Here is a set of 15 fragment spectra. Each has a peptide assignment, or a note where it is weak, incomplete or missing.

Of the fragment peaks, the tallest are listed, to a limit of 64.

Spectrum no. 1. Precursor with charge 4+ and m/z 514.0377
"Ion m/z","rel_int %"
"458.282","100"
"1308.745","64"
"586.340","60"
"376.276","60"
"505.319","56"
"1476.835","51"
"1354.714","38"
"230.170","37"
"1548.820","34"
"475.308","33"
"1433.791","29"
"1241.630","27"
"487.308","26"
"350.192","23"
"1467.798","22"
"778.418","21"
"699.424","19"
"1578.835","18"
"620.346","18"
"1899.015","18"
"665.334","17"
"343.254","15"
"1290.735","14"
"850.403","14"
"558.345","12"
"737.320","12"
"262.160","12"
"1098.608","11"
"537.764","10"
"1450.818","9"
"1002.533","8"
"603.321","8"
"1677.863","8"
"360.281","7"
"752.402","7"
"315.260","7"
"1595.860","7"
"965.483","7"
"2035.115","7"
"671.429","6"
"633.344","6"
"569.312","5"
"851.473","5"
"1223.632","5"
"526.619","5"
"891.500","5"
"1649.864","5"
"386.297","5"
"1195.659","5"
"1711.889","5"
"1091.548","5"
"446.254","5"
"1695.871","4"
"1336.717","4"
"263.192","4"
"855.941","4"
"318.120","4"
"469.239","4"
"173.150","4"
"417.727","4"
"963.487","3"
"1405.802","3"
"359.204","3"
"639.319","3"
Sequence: unknown

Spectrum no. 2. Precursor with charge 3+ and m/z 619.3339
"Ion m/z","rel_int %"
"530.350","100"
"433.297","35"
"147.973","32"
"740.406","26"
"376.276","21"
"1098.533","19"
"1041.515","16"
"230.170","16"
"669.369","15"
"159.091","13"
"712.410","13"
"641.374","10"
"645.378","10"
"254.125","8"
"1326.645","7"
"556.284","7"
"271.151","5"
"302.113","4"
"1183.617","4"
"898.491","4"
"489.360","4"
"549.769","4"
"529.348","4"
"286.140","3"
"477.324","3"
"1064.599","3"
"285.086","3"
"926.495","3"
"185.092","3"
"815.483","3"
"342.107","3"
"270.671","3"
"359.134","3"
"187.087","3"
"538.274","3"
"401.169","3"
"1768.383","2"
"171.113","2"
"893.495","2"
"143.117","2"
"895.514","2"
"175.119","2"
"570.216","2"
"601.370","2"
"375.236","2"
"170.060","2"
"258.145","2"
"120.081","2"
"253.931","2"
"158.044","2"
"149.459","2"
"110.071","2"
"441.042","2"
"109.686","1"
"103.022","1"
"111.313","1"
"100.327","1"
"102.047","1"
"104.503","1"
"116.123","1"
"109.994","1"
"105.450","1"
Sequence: NRPTSIAWDGLDPGK[TMT6plex]
How sure: 0.99
Alternative assignments: none
Monoisotopic mass: 1854.9791 Da | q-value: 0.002 | Order not fixed by the main ion series: N1-R2, P3-S5, W8-D9
Assignments: 530.350 -> y3 | 433.297 -> y2 | 740.406 -> b7 | 376.276 -> y1 | 1098.533 -> b10 | 1041.515 -> b9 | 230.170 -> tag ion | 669.369 -> b6 | 159.091 -> W immonium | 712.410 -> a7 | 641.374 -> a6 | 645.378 -> y4 | 254.125 -> b2-NH3 | 1326.645 -> b12 | 556.284 -> b5 | 271.151 -> b2 | 302.113 -> internal WD | 549.769 -> b10++ | 286.140 -> internal PTS | 815.483 -> y6 | 359.134 -> internal WDG | 538.274 -> b5-H2O | 401.169 -> internal DGLD | 171.113 -> internal GL | 143.117 -> internal GL-CO

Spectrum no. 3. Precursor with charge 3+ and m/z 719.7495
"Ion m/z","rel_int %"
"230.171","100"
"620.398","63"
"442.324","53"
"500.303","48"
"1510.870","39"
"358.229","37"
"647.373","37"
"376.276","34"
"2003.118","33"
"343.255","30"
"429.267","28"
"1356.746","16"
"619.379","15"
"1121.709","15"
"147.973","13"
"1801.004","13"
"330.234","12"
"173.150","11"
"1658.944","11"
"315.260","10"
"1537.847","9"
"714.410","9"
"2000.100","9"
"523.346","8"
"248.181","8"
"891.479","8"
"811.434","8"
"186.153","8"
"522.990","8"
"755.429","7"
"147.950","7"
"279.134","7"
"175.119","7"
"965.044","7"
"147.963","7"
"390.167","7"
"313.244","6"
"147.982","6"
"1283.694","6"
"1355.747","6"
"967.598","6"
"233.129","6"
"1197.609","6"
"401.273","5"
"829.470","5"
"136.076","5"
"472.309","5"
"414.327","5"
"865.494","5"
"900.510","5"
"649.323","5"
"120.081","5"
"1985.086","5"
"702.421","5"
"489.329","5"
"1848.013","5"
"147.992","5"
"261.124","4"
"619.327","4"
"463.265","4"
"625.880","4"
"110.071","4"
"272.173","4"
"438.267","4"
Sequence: [TMT6plex]-QAAFP[Oxidation]FESGK[TMT6plex]PFK[TMT6plex]
How sure: 0.70
Alternative assignments: none
Assignments: 230.171 -> tag ion | 620.398 -> y3 | 500.303 -> b3 | 1510.870 -> y9 | 358.229 -> b1 | 647.373 -> b4 | 376.276 -> y1 | 429.267 -> b2 | 619.379 -> a4 | 1121.709 -> y6 | 330.234 -> a1 | 1537.847 -> b10 | 523.346 -> y2 | 891.479 -> b12++ | 390.167 -> internal P[Oxidation]FE | 233.129 -> internal FP[Oxidation]-CO | 401.273 -> a2 | 829.470 -> y10++ | 472.309 -> a3 | 900.510 -> y12++ | 120.081 -> F immonium | 489.329 -> y4++ | 261.124 -> internal FP[Oxidation] | 625.880 -> y7++

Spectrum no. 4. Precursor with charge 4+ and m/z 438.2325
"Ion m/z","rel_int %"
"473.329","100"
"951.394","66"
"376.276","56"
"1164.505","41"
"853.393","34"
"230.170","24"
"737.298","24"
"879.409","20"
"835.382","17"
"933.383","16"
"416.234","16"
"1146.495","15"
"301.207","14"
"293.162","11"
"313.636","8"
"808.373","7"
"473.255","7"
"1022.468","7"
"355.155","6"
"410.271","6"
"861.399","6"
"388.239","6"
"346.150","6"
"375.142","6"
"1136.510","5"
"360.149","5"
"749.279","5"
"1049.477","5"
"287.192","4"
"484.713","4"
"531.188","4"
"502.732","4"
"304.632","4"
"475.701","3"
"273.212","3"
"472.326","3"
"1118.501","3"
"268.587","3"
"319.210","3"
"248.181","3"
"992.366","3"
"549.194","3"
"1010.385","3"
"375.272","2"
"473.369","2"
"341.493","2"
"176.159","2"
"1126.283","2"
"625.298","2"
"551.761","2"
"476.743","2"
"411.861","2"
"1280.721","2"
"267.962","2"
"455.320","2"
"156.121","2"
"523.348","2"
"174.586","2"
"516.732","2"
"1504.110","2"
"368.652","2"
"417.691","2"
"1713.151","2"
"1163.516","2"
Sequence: [TMT6plex]-GEGPEVDVNLPK[TMT6plex] and a calcium ion in place of two protons (+37.947 Da), position not fixed by the fragments
How sure: 0.90
Alternative assignments: none
Assignments: 473.329 -> y2 | 951.394 -> b7 | 376.276 -> y1 | 1164.505 -> b9 | 230.170 -> tag ion | 737.298 -> b5 | 933.383 -> b7-H2O | 416.234 -> b2 | 1146.495 -> b9-H2O | 473.255 -> b3 | 388.239 -> a2 | 1136.510 -> a9 | 287.192 -> b1 | 455.320 -> y2-H2O

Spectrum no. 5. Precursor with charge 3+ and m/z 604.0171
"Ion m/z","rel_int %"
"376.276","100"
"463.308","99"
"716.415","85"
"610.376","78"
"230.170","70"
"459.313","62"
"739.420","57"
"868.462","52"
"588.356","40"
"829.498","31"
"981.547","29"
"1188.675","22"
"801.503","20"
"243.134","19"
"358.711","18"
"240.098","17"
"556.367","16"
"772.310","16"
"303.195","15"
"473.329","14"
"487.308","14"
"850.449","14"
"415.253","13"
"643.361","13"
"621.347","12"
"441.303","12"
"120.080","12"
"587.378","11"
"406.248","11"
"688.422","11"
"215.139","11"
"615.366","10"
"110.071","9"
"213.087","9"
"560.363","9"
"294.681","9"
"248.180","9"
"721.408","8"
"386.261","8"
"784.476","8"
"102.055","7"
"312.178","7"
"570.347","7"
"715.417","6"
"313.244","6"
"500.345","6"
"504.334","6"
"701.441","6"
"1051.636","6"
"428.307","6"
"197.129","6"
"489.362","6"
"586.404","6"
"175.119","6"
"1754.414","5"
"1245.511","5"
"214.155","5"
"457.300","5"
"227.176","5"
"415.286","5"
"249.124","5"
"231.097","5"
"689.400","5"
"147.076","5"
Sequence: TK[TMT6plex]EQILEEFSK[TMT6plex]
How sure: 0.99
Alternative assignments: none
Monoisotopic mass: 1809.0290 Da | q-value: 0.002 | Order not fixed by the main ion series: T1-K2
Assignments: 376.276 -> y1 | 463.308 -> y2 | 716.415 -> b4 | 610.376 -> y3 | 230.170 -> tag ion | 459.313 -> b2 | 739.420 -> y4 | 868.462 -> y5 | 588.356 -> b3 | 829.498 -> b5 | 981.547 -> y6 | 801.503 -> a5 | 243.134 -> internal LE | 358.711 -> b4++ | 487.308 -> internal K[TMT6plex]E | 850.449 -> y5-H2O | 415.253 -> b5++ | 441.303 -> b2-H2O | 120.080 -> F immonium | 406.248 -> b5-H2O++ | 688.422 -> a4 | 215.139 -> internal LE-CO | 615.366 -> internal K[TMT6plex]EQ | 560.363 -> a3 | 294.681 -> b3++ | 721.408 -> y4-H2O | 102.055 -> E immonium | 570.347 -> b3-H2O | 227.176 -> internal IL

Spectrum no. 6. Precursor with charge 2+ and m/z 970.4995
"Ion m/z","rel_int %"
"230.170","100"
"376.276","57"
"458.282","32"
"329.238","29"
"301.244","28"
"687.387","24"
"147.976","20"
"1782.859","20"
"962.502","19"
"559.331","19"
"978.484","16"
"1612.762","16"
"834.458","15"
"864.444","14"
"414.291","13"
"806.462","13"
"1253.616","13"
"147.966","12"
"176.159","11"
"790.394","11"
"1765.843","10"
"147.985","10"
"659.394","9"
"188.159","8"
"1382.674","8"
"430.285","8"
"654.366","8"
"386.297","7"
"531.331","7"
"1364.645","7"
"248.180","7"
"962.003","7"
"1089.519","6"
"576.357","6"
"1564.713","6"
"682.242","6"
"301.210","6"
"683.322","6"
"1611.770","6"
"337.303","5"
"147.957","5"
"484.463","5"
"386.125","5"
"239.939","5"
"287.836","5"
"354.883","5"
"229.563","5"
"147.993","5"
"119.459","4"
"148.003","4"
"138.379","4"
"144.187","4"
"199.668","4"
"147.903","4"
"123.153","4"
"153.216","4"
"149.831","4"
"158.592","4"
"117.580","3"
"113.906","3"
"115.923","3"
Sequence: [TMT6plex]-VETQFQNGH[Oxidation]YDK[TMT6plex]
How sure: 0.75
Alternative assignments: none
Assignments: 230.170 -> tag ion | 376.276 -> y1 | 458.282 -> b2 | 329.238 -> b1 | 301.244 -> a1 | 687.387 -> b4 | 962.502 -> b6 | 559.331 -> b3 | 978.484 -> y6 | 834.458 -> b5 | 864.444 -> y5 | 806.462 -> a5 | 1253.616 -> y8 | 790.394 -> y4-NH3 | 659.394 -> a4 | 430.285 -> a2 | 654.366 -> y3 | 531.331 -> a3 | 1364.645 -> y9-NH3 | 1089.519 -> y7-NH3 | 1564.713 -> b11 | 1611.770 -> y11

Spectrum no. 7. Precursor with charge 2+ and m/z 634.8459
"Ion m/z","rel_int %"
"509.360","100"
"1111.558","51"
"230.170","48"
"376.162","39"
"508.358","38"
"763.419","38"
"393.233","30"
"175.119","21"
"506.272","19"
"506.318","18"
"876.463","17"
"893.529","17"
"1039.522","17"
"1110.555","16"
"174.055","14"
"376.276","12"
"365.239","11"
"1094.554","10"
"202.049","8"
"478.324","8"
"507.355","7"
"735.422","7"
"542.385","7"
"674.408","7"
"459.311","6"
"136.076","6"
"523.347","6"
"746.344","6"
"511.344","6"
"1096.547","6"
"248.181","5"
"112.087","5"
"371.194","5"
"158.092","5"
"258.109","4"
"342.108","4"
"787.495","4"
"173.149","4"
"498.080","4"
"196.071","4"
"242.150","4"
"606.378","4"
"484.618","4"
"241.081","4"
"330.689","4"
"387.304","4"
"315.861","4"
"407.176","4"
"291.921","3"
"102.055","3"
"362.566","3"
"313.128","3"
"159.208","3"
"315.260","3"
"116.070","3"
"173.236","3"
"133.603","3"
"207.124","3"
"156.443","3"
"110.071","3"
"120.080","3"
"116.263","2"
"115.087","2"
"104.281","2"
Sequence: [TMT6plex]-YIQELW[Dioxidation]R
How sure: 0.90
Alternative assignments: none
Monoisotopic mass: 1267.6764 Da | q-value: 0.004 | Order not fixed by the main ion series: Q3-E4, L5-W6
Assignments: 230.170 -> tag ion | 376.162 -> y2-NH3 | 763.419 -> b4 | 393.233 -> b1 | 175.119 -> y1 | 506.272 -> y3 | 506.318 -> b2 | 876.463 -> y6 | 365.239 -> a1 | 478.324 -> a2 | 735.422 -> a4 | 136.076 -> Y immonium | 746.344 -> y5-NH3 | 112.087 -> R-NH3 immonium | 371.194 -> internal IQE | 158.092 -> y1-NH3 | 606.378 -> a3 | 102.055 -> E immonium

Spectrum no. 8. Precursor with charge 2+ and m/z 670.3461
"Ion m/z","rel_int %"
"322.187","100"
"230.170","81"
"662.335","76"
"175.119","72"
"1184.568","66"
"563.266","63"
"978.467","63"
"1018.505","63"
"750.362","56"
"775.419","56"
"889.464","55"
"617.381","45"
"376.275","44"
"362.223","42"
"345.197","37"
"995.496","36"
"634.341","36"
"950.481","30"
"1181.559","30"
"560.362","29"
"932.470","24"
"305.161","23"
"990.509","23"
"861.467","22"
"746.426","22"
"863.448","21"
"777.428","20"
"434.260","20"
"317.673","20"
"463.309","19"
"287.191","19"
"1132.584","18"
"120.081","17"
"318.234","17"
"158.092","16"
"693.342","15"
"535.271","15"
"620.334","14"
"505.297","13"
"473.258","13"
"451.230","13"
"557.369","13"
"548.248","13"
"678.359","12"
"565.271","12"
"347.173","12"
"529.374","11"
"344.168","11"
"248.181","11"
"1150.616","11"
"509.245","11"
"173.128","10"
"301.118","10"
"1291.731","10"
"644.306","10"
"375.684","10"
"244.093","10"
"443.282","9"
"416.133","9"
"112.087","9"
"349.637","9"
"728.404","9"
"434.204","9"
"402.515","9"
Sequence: [TMT6plex]-DW[Dioxidation]VLNEFR
How sure: 0.90
Alternative assignments: none
Monoisotopic mass: 1338.6771 Da | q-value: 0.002 | Order not fixed by the main ion series: none
Assignments: 322.187 -> y2 | 230.170 -> tag ion | 662.335 -> b3 | 175.119 -> y1 | 563.266 -> b2 | 978.467 -> y7-NH3 | 1018.505 -> b6 | 775.419 -> b4 | 889.464 -> b5 | 345.197 -> b1 | 995.496 -> y7 | 634.341 -> a3 | 305.161 -> y2-NH3 | 990.509 -> a6 | 861.467 -> a5 | 777.428 -> y6 | 120.081 -> F immonium | 158.092 -> y1-NH3 | 535.271 -> a2 | 451.230 -> y3 | 548.248 -> y4-NH3 | 678.359 -> y5 | 565.271 -> y4 | 244.093 -> internal NE | 112.087 -> R-NH3 immonium | 434.204 -> y3-NH3

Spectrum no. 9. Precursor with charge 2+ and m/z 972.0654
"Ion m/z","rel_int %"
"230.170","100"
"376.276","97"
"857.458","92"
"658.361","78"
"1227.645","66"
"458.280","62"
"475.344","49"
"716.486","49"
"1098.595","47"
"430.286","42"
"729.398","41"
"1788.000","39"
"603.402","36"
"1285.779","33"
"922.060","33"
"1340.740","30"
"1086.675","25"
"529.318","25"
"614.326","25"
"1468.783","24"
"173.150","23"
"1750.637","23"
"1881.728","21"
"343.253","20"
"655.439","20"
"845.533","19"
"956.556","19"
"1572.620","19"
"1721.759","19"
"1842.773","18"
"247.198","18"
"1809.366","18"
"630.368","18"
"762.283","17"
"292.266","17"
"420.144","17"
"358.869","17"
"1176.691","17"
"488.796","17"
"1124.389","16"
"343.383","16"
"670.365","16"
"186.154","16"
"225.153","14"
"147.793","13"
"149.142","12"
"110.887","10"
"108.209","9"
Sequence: [TMT6plex]-K[Succinyl]AEAQLQELQVK[TMT6plex]
How sure: 0.90
Alternative assignments: none
Monoisotopic mass: 1942.1141 Da | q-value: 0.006 | Order not fixed by the main ion series: L6-Q7
Assignments: 230.170 -> tag ion | 376.276 -> y1 | 857.458 -> b5 | 658.361 -> b3 | 1227.645 -> b8 | 458.280 -> b1 | 475.344 -> y2 | 716.486 -> y4 | 1098.595 -> b7 | 430.286 -> a1 | 729.398 -> b4 | 603.402 -> y3 | 1285.779 -> y9 | 1340.740 -> b9 | 1086.675 -> y7 | 529.318 -> b2 | 614.326 -> b8++ | 1468.783 -> b10 | 845.533 -> y5 | 956.556 -> y6-NH3 | 630.368 -> a3

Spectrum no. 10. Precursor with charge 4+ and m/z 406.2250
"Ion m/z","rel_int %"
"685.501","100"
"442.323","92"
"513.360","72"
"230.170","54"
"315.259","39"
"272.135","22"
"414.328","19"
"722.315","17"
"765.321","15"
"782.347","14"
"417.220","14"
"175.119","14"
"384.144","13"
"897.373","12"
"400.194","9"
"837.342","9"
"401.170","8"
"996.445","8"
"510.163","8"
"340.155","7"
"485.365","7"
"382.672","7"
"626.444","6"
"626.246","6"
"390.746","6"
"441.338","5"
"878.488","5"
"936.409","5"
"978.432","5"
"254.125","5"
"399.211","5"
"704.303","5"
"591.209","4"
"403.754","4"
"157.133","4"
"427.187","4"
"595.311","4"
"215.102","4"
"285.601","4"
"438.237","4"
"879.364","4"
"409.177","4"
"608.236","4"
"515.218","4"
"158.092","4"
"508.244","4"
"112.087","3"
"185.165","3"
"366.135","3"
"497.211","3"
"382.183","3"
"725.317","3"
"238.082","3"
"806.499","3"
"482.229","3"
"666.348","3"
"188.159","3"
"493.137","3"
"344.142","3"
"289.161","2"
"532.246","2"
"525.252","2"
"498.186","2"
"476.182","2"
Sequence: [TMT6plex]-LVAIVDVIDQNR with a calcium ion in place of two protons (+37.947 Da); the site is not settled
How sure: 0.90
Alternative assignments: none
Assignments: 442.323 -> b2 | 513.360 -> b3 | 230.170 -> tag ion | 315.259 -> a1 | 272.135 -> y2-NH3 | 414.328 -> a2 | 765.321 -> y6-NH3 | 782.347 -> y6 | 417.220 -> y3 | 175.119 -> y1 | 897.373 -> y7 | 400.194 -> y3-NH3 | 996.445 -> y8 | 485.365 -> a3 | 382.672 -> y6-H2O++ | 626.444 -> b4 | 978.432 -> y8-H2O | 399.211 -> y3-H2O | 215.102 -> internal VD | 285.601 -> y4++ | 879.364 -> y7-H2O | 158.092 -> y1-NH3 | 112.087 -> R-NH3 immonium | 366.135 -> internal VID[Cation:Ca] | 289.161 -> y2

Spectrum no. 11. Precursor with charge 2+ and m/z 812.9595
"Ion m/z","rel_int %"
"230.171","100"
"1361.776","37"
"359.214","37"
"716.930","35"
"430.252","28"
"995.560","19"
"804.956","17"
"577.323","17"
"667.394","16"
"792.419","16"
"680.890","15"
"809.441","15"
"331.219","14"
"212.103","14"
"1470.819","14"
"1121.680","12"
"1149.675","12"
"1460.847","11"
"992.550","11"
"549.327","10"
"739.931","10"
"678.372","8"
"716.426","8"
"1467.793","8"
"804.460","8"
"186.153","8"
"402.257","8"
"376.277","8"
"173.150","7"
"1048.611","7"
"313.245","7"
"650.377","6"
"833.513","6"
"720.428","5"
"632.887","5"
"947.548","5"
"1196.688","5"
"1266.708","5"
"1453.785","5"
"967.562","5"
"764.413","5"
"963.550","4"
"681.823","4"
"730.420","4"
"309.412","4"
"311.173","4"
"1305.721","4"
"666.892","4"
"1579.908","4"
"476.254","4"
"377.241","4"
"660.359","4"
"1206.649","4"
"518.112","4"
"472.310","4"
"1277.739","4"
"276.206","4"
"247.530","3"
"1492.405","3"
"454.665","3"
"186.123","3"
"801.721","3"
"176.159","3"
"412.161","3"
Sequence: [TMT6plex]-EAFTNK[TMT6plex]PNVF
How sure: 0.99
Alternative assignments: none
Monoisotopic mass: 1623.9026 Da | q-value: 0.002 | Order not fixed by the main ion series: P7-N8
Assignments: 230.171 -> tag ion | 359.214 -> b1 | 430.252 -> b2 | 577.323 -> b3 | 792.419 -> b5 | 680.890 -> b8++ | 331.219 -> a1 | 1121.680 -> a6 | 1149.675 -> b6 | 549.327 -> a3 | 678.372 -> b4 | 804.460 -> parent-NH3++ | 402.257 -> a2 | 1048.611 -> y7 | 650.377 -> a4 | 833.513 -> y5 | 720.428 -> internal FTNK[TMT6plex] | 947.548 -> y6 | 1266.708 -> y9 | 730.420 -> b9++ | 311.173 -> internal PNV | 476.254 -> y4 | 660.359 -> b4-H2O

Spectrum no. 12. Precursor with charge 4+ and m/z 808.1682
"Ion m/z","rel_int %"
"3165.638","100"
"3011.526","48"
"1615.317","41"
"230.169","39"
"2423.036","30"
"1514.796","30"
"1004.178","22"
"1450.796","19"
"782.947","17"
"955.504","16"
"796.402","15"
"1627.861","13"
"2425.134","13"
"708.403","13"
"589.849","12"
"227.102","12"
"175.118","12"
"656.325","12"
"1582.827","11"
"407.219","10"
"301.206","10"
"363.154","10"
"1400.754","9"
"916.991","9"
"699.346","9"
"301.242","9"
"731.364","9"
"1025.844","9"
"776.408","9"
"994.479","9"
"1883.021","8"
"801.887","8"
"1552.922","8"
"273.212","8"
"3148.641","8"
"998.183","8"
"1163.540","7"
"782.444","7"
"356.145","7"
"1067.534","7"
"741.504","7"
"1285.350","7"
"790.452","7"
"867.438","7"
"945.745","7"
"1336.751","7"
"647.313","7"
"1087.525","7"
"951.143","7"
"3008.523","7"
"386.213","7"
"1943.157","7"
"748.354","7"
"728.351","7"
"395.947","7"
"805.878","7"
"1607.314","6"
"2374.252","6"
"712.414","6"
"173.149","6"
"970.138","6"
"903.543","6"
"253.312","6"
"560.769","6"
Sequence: [TMT6plex]-AMK[TMT6plex]PP[Oxidation]GGEASNLFGSPEEAAPSSRPNR with an M+1 precursor
How sure: 0.65
Alternative assignments: [TMT6plex]-AM[Oxidation]K[TMT6plex]PPGGEASNLFGSPEEAAPSSRPNR with an M+1 precursor (confidence 0.20)
The fragments leave the site open.
Assignments for the leading candidate: 230.169 -> tag ion | 1514.796 -> b11 | 955.504 -> y9 | 796.402 -> y7-NH3 | 175.118 -> y1 | 407.219 -> y7++ | 301.206 -> b1 | 1400.754 -> b10 | 699.346 -> y13++ | 273.212 -> a1 | 1163.540 -> y23-NH3++ | 356.145 -> internal PEE | 867.438 -> y8-NH3 | 647.313 -> y12-NH3++ | 386.213 -> y3

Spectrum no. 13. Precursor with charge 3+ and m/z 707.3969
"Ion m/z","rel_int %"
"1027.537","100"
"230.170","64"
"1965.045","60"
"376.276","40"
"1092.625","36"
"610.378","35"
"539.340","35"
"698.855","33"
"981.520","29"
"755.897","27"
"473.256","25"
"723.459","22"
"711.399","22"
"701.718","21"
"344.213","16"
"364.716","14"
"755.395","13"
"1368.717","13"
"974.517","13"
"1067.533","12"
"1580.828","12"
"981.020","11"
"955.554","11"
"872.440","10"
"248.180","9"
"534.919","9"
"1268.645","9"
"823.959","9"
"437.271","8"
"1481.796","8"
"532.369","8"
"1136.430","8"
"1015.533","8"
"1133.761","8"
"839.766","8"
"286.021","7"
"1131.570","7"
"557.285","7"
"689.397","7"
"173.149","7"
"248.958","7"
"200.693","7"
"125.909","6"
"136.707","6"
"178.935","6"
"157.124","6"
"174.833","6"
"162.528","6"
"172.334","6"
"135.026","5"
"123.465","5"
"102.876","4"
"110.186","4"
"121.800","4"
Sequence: [TMT6plex]-NEVRPSDGPSQLAYK[TMT6plex] with an M+1 precursor
How sure: 0.90
Alternative assignments: none
Monoisotopic mass: 2118.1475 Da | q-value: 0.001 | Order not fixed by the main ion series: V3-R4, P5-D7, G8-S10
Assignments: 1027.537 -> b7 | 230.170 -> tag ion | 376.276 -> y1 | 1092.625 -> y8 | 610.378 -> y3 | 539.340 -> y2 | 698.855 -> b11++ | 755.897 -> b12++ 13C | 473.256 -> b2 | 723.459 -> y4 | 711.399 -> b4-NH3 | 344.213 -> b1 | 364.716 -> b4++ | 755.395 -> b12++ | 1067.533 -> b8-NH3 | 1580.828 -> b13 | 872.440 -> b14++ | 1268.645 -> b10 | 823.959 -> y13++

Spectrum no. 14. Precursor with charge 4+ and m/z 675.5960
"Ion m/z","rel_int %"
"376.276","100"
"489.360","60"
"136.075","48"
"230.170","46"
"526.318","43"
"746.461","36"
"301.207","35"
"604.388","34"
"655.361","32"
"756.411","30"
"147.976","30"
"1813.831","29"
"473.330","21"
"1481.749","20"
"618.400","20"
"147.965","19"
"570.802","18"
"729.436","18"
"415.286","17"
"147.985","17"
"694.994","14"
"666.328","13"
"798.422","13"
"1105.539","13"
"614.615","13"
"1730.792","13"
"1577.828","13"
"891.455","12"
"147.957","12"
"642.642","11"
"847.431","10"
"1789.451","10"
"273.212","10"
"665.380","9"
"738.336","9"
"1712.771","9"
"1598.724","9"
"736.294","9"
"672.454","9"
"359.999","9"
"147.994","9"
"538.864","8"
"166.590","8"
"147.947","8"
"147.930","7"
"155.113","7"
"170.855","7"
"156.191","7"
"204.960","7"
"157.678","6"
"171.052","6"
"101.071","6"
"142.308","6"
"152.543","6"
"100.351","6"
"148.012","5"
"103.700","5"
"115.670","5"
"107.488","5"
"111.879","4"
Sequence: [TMT6plex]-APQETYADIGGLDNQIQEIK[TMT6plex] with a calcium ion in place of two protons (+37.947 Da) (unlocalised)
How sure: 0.90
Alternative assignments: none
Assignments: 376.276 -> y1 | 489.360 -> y2 | 136.075 -> Y immonium | 230.170 -> tag ion | 526.318 -> b3 | 746.461 -> y4 | 301.207 -> b1 | 655.361 -> b4 | 756.411 -> b5 | 1481.749 -> y11 | 618.400 -> y3 | 729.436 -> y4-NH3 | 1105.539 -> b8 | 273.212 -> a1 | 1712.771 -> b14 | 1598.724 -> b13 | 101.071 -> Q immonium

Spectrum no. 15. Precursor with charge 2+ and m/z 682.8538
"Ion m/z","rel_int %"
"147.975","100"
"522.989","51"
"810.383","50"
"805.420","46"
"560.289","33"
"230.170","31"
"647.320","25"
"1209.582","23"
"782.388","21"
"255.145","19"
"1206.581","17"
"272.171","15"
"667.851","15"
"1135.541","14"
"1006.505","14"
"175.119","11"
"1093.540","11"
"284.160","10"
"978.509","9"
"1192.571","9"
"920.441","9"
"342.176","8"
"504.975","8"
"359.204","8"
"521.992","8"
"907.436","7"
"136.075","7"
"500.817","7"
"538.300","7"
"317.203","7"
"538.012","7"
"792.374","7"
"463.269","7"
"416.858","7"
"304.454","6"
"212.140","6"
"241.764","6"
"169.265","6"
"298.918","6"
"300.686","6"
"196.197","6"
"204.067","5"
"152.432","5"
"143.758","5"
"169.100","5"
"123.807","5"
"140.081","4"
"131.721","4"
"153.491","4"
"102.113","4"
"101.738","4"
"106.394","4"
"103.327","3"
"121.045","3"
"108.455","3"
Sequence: [TMT6plex]-SQDSYPVSPR
How sure: 0.99
Alternative assignments: none
Monoisotopic mass: 1363.6935 Da | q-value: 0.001 | Order not fixed by the main ion series: none
Assignments: 810.383 -> b5 | 805.420 -> y7 | 560.289 -> b3 | 230.170 -> tag ion | 647.320 -> b4 | 782.388 -> a5 | 255.145 -> y2-NH3 | 272.171 -> y2 | 1006.505 -> b7 | 175.119 -> y1 | 1093.540 -> b8 | 284.160 -> internal PVS | 978.509 -> a7 | 920.441 -> y8 | 342.176 -> y3-NH3 | 359.204 -> y3 | 907.436 -> b6 | 136.075 -> Y immonium | 538.300 -> y5-NH3 | 317.203 -> b1 | 792.374 -> b5-H2O

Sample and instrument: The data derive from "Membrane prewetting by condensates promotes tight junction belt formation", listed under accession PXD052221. The sample was sourced from Canis lupus familiaris. Peptides were produced with trypsin as the protease. Spectra from Orbitrap Fusion Lumos.